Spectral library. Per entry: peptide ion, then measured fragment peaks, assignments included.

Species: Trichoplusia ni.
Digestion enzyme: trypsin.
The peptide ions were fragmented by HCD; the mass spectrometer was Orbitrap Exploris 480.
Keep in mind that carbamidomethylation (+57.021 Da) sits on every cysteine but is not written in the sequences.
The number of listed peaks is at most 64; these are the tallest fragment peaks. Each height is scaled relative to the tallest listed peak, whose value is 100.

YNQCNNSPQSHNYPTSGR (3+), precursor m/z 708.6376
129.067; 3 / 132.078; 5 /
136.077; 100 = Y immonium / 147.045; 5 /
175.121; 3 = y1+ / 184.073; 4 /
226.084; 4 / 226.120; 7 = internal-PQ /
229.095; 3 = internal-NN / 232.141; 4 = y2+ /
233.093; 14 / 243.110; 3 = internal-NQ /
250.120; 6 = a2+ / 259.142; 4 = y5++ /
261.088; 12 = b2-NH3+ / 275.083; 3 = internal-CN /
278.115; 18 = b2+ / 289.099; 3 = internal-QC /
295.143; 5 = internal-SPQ-H2O / 313.153; 3 = internal-SPQ /
389.151; 8 = b3-NH3+ / 406.175; 4 = b3+ /
420.221; 4 = y4+ / 466.225; 7 = y8++ /
476.160; 4 = internal-CNNS / 500.249; 4 = y5-NH3+ /
509.742; 5 = y9++ / 517.276; 54 = y5+ /
517.322; 4 / 565.263; 3 = y10-NH3++ /
573.771; 3 = y10++ / 586.206; 3 /
610.268; 4 / 610.602; 7 /
613.293; 4 = y11-H2O++ / 613.794; 5 = y11-H2O++ 13C /
622.298; 46 = y11++ / 657.310; 4 /
665.814; 21 = y12++ / 680.340; 22 = y6+ /
705.318; 3 / 714.329; 6 = y13-NH3++ /
722.837; 7 = y13++ / 763.343; 4 /
771.349; 9 = y14-NH3++ / 779.859; 8 = y14++ /
780.364; 12 = y14++ 13C / 785.843; 4 /
794.384; 26 = y7+ / 851.357; 10 = y15-NH3++ /
859.871; 12 = y15++ / 860.377; 14 = y15++ 13C /
906.388; 4 / 906.882; 8 /
915.393; 15 = y16-NH3++ / 931.447; 14 = y8+ /
972.427; 3 / 986.412; 5 /
1018.476; 16 = y9+ / 1129.506; 3 = y10-NH3+ /
1146.540; 4 = y10+ / 1243.589; 20 = y11+ /
1330.623; 4 = y12+ / 1910.133; 3
Estimated probability: 0.99

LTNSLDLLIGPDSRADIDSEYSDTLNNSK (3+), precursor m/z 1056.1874
187.146; 10 = a2+ / 197.130; 6 = b2-H2O+ /
202.084; 9 = internal-NS / 215.140; 13 = b2+ /
216.099; 6 = internal-TN / 234.147; 8 = y2+ /
285.122; 6 = internal-TNS-H2O / 303.133; 5 = internal-TNS /
311.174; 5 = b3-H2O+ / 329.184; 6 = b3+ /
342.204; 13 = internal-LDL / 346.090; 6 /
348.190; 15 = y3+ / 398.205; 16 = b4-H2O+ /
416.216; 10 = b4+ / 430.197; 8 = internal-NSLD /
445.207; 10 = y4-NH3+ / 462.234; 24 = y4+ /
513.237; 6 / 531.245; 8 /
575.320; 8 = y5+ / 626.319; 9 = b6-H2O+ /
627.311; 8 / 644.329; 13 = b6+ /
656.368; 5 / 676.367; 19 = y6+ /
699.312; 7 / 712.392; 6 /
722.378; 6 / 739.403; 10 = b7-H2O+ /
740.394; 11 = b7-NH3+ / 757.414; 11 = b7+ /
791.397; 5 = y7+ / 812.395; 7 /
853.484; 9 / 870.499; 9 = b8+ /
878.430; 10 = y8+ / 927.420; 11 /
957.943; 22 = y17++ / 958.445; 29 = y17++ 13C /
1041.497; 12 = y9+ / 1063.986; 11 = y19++ /
1064.486; 23 = y19++ 13C / 1083.491; 5 = y20-H2O++ /
1083.988; 15 = y20-NH3++ / 1092.496; 45 = y20++ /
1092.998; 100 = y20++ 13C / 1140.530; 9 = y21-NH3++ /
1143.500; 5 / 1149.039; 26 = y21++ /
1149.539; 62 = y21++ 13C / 1205.581; 16 = y22++ /
1206.082; 37 = y22++ 13C / 1257.568; 16 = y11+ /
1262.123; 5 = y23++ / 1262.625; 24 /
1311.629; 9 / 1319.639; 11 = y24++ /
1320.137; 38 / 1376.679; 6 /
1420.200; 8 / 1477.215; 8 /
1486.687; 5 / 1508.622; 6
Estimated probability: 0.99

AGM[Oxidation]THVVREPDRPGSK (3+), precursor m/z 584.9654
129.067; 17 = b2+ / 129.103; 8 = y1-H2O+ /
147.114; 5 = y1+ / 212.104; 7 = b3-CH4SO+ /
276.103; 7 = b3+ / 388.220; 9 = y4+ /
402.729; 6 / 459.587; 21 /
472.919; 7 / 487.266; 10 /
487.599; 12 / 493.269; 14 = y13+++ /
496.263; 5 / 497.593; 8 /
499.251; 6 = b9++ / 505.932; 6 /
506.766; 8 / 514.938; 12 /
518.592; 6 / 520.942; 32 /
521.277; 40 = y9++ / 528.279; 5 /
533.955; 5 / 534.285; 7 /
536.273; 11 / 539.956; 25 /
540.291; 30 / 542.276; 29 /
544.324; 16 = y5+ / 546.289; 5 /
549.289; 6 / 551.959; 9 /
555.288; 12 / 556.299; 14 /
557.632; 20 / 557.964; 31 /
561.289; 27 = y15+++ / 561.623; 31 = y15+++ 13C /
563.636; 100 = precursor-CH4SO+++ / 570.813; 35 = y10++ /
573.294; 9 / 578.966; 17 = precursor-H2O+++ /
579.298; 25 = precursor-NH3+++ / 611.841; 6 /
620.347; 59 = y11++ / 624.830; 15 /
675.352; 18 / 680.368; 10 = y12-NH3++ /
688.878; 84 = y12++ / 716.875; 5 /
717.889; 5 / 730.396; 6 = y13-H2O++ /
730.892; 13 = y13-NH3++ / 739.402; 68 = y13++ /
747.398; 5 / 756.406; 23 = y7+ /
772.407; 5 / 780.919; 18 = y14-CH4SO++ /
804.907; 5 / 809.433; 18 = y15-CH4SO++ /
812.915; 15 = y14++ / 833.429; 7 /
841.428; 12 = y15++ / 885.448; 8 = y8+
Estimated probability: 0.99